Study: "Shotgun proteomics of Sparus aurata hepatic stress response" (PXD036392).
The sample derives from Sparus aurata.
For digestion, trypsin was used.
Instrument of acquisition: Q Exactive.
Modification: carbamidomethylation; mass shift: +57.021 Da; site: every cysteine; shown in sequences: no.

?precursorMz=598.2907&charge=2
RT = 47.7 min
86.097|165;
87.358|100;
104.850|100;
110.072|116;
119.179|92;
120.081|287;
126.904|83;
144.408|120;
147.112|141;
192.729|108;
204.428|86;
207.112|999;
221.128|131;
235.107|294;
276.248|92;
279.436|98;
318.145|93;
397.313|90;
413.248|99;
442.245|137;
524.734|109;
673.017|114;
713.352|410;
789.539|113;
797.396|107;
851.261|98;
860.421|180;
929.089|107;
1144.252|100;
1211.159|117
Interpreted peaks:
* 147.112 = y1 +K
* 713.352 = y7
* 860.421 = y8 +F
* 235.107 = b2 +SF
* 318.145 = b3-18
* 207.112 = a2
* 110.072 = imm H
* 120.081 = imm F
Best candidate: SFTFGSVDAHK
Conf.: 90%
PTMs: none
Chemical formula: C54H78N14O17
Calculated mass: 1194.5669 Da
Bond coverage: 4 of 10
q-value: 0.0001
Protein's organism: Sparus aurata
Observed mass: 1194.567 Da
Stretches of unproven order: S1-F2, G5-H10